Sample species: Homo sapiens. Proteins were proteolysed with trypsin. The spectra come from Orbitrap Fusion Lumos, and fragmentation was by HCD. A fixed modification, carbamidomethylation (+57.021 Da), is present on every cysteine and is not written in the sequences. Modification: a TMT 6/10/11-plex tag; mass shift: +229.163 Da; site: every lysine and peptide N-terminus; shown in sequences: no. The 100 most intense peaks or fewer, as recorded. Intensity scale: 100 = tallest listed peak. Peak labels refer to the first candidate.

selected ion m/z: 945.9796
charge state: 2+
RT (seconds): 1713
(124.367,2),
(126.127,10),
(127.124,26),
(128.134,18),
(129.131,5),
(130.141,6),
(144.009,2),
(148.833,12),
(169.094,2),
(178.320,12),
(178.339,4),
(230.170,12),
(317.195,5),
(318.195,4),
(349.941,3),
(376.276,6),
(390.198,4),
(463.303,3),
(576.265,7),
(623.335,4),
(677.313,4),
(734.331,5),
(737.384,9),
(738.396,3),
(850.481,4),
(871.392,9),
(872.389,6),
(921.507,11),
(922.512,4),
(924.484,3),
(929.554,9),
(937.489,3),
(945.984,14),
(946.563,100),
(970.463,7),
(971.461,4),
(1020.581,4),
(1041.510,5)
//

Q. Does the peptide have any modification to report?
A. No, none to report.

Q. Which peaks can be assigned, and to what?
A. [(376.276, "y1 +K"), (463.303, "y2 +S"), (623.335, "y3 +C"), (737.384, "y4 +N"), (850.481, "y5 +I"), (921.507, "y6 +A"), (1020.581, "y7 +V"), (390.198, "b1 +C"), (576.265, "b3 +GE"), (677.313, "b4 +T"), (734.331, "b5 +G"), (871.392, "b6 +H"), (970.463, "b7 +V"), (1041.510, "b8 +A"), (945.984, "prec^2+"), (230.170, "tag ion"), (126.127, "reporter ion"), (127.124, "reporter ion"), (128.134, "reporter ion"), (129.131, "reporter ion"), (130.141, "reporter ion"), (872.389, "b6 M+1"), (922.512, "y6 M+1"), (971.461, "b7 M+1")]

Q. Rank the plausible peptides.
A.
  CGETGHVAINCSK (confident)

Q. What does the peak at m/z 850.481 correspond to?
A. Ion: y5. m/z: 850.481. Corresponds to the last 5 residues (INCSK), charge 1+.

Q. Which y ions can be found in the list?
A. y1, y2, y3, y4, y5, y6 and y7.

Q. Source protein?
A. CCHC-type zinc finger nucleic acid binding protein (CNBP, P62633), residues 140 to 152.

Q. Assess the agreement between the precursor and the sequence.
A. m/z calculated: 945.9820. Resulting error: -2.5 ppm.